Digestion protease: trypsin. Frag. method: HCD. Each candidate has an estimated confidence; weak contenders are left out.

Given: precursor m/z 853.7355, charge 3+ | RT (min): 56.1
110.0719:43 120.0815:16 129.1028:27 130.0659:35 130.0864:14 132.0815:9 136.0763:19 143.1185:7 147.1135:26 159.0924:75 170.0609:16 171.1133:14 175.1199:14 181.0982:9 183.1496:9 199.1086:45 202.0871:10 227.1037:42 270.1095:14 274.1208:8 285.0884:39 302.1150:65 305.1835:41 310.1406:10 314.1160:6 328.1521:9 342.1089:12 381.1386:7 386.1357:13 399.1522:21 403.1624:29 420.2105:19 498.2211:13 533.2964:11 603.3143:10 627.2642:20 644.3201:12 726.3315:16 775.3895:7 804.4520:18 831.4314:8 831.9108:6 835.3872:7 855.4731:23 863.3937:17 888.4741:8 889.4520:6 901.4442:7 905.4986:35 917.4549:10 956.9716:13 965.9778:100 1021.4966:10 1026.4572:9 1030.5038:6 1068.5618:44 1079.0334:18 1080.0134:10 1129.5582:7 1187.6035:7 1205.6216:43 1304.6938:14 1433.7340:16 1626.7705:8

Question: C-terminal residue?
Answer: Lysine [K].

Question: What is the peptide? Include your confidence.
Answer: WDTPEPGDEVEVHYTGTLLDGTK
Probability: 99%

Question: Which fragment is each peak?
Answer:
* 110.0719 = Imm-H
* 129.1028 = y1-H2O
* 130.0864 = y1-NH3
* 136.0763 = Imm-Y
* 147.1135 = y1
* 159.0924 = Imm-W
* 171.1133 = int TP-CO
* 181.0982 = int TP-H2O
* 199.1086 = int TP
* 227.1037 = int PE
* 270.1095 = int PGD
* 274.1208 = a2
* 302.1150 = b2
* 305.1835 = y3
* 310.1406 = int TPE-H2O
* 328.1521 = int TPE
* 399.1522 = int EPGD
* 403.1624 = b3
* 420.2105 = y4
* 498.2211 = int PGDEV
* 533.2964 = y5
* 603.3143 = y11++
* 627.2642 = int PGDEVE
* 804.4520 = y8
* 831.4314 = y15++
* 888.4741 = y9-NH3
* 905.4986 = y9
* 917.4549 = y17++
* 956.9716 = y18-H2O++
* 965.9778 = y18++
* 1021.4966 = y19-H2O++
* 1030.5038 = y19++
* 1068.5618 = y10
* 1079.0334 = y20++
* 1129.5582 = y21++
* 1187.6035 = y11-H2O
* 1205.6216 = y11
* 1304.6938 = y12
* 1433.7340 = y13

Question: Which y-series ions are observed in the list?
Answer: y1, y3, y4, y5, y8, y9, y10, y11, y12, y13, y15, y17, y18, y19, y20 and y21.

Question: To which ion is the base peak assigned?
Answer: The ion y18++ gives the peak at m/z 965.9778; it corresponds to the last 18 residues (PGDEVEVHYTGTLLDGTK), charge 2+.

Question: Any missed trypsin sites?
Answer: No missed sites.

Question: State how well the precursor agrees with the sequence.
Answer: Theoretical m/z = 853.7344, thus error = +1.3 ppm.